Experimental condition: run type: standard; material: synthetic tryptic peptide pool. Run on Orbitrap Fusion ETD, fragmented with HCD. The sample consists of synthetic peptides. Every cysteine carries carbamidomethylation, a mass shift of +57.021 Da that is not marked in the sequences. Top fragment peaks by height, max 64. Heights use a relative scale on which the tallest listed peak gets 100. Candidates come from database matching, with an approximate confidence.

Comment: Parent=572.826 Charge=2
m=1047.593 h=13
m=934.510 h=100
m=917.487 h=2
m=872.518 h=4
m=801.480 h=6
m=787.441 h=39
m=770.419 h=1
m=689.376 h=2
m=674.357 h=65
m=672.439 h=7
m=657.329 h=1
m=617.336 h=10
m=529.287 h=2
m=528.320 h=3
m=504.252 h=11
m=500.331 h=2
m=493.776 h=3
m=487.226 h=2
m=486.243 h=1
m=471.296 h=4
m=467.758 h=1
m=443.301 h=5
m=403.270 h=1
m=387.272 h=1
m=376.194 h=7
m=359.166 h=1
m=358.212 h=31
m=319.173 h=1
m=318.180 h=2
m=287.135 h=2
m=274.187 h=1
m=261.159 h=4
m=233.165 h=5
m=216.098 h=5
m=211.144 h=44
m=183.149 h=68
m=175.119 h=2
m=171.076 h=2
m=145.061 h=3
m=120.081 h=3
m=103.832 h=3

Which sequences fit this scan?
PIFLGIQGGSR (confidence 99%)

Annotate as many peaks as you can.
ion	m/z
y9	934.510
a2	183.149
y7	674.357
b2	211.144
y8	787.441
b3	358.212
y10	1047.593
y5	504.252
y6	617.336
y4	376.194
internal-IF-CO	233.165
a4	443.301
b4	471.296
internal-IF	261.159
b5	528.320
imm(F)	120.081
internal-GS	145.061
y1	175.119
y5-NH3	487.226
y9-NH3	917.487
internal-FLG	318.180
y7-NH3	657.329
y9(2+)	467.758
y8-NH3	770.419
y5-H2O	486.243
y3	319.173
y4-NH3	359.166

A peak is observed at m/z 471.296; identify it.
Ion: b4. m/z: 471.296. Corresponds to the first 4 residues (PIFL), charge 1+.